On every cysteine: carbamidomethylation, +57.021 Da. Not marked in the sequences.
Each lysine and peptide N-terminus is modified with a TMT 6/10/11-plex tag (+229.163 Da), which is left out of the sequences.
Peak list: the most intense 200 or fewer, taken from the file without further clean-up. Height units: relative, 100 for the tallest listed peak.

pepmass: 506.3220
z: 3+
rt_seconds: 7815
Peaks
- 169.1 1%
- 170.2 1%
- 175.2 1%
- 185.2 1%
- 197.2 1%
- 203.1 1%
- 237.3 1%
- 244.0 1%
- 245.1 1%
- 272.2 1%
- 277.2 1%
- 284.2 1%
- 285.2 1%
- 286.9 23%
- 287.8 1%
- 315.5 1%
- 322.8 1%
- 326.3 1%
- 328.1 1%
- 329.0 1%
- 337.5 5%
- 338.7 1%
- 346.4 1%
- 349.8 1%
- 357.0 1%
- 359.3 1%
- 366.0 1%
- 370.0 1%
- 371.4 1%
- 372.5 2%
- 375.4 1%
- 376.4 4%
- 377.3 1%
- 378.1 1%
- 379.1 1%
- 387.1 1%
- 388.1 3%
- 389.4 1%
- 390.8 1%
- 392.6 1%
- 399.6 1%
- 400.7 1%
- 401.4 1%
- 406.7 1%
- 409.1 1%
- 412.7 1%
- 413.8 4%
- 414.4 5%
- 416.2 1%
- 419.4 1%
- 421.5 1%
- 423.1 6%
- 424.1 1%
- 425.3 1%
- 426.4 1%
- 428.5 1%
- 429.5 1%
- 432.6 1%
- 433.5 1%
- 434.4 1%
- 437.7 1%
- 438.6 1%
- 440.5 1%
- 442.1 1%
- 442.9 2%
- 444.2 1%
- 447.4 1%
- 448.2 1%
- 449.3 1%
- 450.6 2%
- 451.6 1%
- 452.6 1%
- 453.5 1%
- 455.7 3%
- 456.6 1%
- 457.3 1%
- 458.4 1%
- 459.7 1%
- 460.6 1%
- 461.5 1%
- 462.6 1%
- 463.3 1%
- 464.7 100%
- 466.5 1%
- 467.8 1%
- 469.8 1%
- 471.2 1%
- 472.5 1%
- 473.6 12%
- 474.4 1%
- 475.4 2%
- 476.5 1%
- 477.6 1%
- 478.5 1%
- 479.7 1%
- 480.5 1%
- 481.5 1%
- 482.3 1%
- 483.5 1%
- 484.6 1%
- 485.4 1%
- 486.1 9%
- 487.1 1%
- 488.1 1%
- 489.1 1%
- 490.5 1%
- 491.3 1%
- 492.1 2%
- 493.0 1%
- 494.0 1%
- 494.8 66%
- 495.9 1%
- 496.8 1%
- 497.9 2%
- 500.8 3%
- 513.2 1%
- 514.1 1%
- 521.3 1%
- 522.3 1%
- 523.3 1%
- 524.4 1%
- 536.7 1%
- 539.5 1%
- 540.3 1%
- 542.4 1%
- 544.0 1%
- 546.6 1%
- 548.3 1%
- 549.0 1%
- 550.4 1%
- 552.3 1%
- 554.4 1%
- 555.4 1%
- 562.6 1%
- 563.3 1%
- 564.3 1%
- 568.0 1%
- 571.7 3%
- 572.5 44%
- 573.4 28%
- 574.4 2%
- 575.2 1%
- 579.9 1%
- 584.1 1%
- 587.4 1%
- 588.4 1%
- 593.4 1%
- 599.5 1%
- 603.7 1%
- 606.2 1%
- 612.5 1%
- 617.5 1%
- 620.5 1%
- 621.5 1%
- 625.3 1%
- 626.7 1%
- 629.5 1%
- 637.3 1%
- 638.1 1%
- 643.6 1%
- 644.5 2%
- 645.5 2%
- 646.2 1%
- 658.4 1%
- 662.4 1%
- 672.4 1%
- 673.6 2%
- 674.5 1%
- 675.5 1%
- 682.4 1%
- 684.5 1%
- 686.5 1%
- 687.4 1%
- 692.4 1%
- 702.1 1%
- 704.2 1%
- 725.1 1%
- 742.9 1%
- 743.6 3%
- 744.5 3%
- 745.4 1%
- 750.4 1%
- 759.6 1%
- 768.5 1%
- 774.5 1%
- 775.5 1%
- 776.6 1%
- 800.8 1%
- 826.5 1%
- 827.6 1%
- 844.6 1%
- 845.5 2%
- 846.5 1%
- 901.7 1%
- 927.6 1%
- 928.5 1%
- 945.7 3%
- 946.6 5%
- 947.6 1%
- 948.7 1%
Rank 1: FAPVVTTPVK
Certainty: 0.99
Theoretical neutral mass: 1515.9430 Da; Precursor error: +0.7 ppm; Matched intensity: 50%; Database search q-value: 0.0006; From protein: Histone-lysine N-methyltransferase 2B (KMT2B, Q9UMN6); Protein positions: 707-716; Species: Homo sapiens; Order not fixed by the main ion series: F1-V5
Interpreted peaks: 286.9 = y3 2+, 337.5 = y4 2+, 376.4 = y1, 377.3 = y1 iso1, 388.1 = y5 2+, 413.8 = b6-H2O 2+, 464.7 = b7-H2O 2+, 473.6 = b7 2+, 475.4 = y2, 572.5 = y3, 743.6 = b5, 945.7 = b7

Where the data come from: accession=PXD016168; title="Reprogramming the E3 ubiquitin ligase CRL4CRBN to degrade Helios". The sample material stems from Homo sapiens. Experimental condition: run type: fraction series; strain: Jurkat; material: cells; health: T-cell acute lymphoblastic leukemia cell line; time: 4 hours; tmt channels: vehicle (DMSO) x3, ALV1 1 µM, ALV2 1 µM; fraction: 21. Enzyme used for proteolysis: trypsin. MS instrument: Orbitrap Fusion Lumos | fragmentation: CID. The fragment scans are low resolution (about ±0.5 m/z).